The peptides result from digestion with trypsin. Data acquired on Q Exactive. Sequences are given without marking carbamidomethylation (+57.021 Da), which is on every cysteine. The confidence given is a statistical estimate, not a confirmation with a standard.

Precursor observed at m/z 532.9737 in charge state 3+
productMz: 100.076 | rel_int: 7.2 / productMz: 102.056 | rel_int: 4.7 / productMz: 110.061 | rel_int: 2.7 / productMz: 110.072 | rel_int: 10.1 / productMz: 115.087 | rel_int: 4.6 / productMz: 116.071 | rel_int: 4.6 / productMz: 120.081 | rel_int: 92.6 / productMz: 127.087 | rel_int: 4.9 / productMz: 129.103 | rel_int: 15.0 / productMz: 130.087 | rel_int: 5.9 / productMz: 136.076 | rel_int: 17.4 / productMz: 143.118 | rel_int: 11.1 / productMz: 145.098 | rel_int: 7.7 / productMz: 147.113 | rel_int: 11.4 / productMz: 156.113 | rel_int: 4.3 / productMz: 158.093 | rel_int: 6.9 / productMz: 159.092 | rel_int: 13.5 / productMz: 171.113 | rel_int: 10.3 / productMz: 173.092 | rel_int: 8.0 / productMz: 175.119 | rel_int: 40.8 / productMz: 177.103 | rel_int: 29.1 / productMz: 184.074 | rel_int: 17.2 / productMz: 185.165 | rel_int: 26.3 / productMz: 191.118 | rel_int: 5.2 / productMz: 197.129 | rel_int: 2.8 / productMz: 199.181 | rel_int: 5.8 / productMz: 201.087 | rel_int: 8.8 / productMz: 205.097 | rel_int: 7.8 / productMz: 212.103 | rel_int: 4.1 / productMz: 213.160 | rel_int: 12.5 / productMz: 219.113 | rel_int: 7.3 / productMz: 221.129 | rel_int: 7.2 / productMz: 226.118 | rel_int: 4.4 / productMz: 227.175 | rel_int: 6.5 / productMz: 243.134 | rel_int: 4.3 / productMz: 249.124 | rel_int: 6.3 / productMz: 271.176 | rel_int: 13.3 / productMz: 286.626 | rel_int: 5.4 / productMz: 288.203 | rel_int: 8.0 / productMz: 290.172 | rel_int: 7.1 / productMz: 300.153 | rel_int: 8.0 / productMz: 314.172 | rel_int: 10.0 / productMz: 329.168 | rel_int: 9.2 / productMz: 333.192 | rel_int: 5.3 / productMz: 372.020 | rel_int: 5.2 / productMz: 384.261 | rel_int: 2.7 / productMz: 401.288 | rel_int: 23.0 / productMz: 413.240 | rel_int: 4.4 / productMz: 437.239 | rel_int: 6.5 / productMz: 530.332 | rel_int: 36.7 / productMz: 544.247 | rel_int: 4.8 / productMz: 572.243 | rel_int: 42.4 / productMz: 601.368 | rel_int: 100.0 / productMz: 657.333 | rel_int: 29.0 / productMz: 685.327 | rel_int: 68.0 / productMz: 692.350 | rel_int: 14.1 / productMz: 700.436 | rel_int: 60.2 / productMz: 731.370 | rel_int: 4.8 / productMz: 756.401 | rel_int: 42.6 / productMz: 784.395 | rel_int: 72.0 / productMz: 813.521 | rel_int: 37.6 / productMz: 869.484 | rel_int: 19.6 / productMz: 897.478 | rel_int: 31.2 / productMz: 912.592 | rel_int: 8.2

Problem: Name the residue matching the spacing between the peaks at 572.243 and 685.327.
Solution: The residue mass of leucine or isoleucine (L/I) is 113.084, which matches the gap of 113.084.

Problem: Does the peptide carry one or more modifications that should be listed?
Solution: None to report.

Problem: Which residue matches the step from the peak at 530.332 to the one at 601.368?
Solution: Difference 71.036, in line with alanine (A) (residue mass 71.037).

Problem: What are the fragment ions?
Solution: y1 175.119, y2 288.203, y3 401.288, y4 530.332, y5 601.368, y6 700.436, y7 813.521, y8 912.592, b5 572.243, b5²⁺ 286.626, b6 685.327, b7 784.395, b8 897.478, y1-NH3 158.093, y2-NH3 271.176, y3-NH3 384.261, a5 544.247, a6 657.333, a7 756.401, a8 869.484, GL-CO internal 143.118, GL internal 171.113, AE-CO internal 173.092, LV-CO internal 185.165, IL-CO internal 199.181, AE internal 201.087, LV internal 213.160, IL internal 227.175, EI internal 243.134, VAE internal 300.153, AEI internal 314.172, LVAE internal 413.240, imm(E) 102.056

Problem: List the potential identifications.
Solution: DRENGLVLVAEILR 99%

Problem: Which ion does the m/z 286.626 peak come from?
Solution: The signal at m/z 286.626 is annotated b5²⁺: the first 5 residues (DRENG), charge 2+.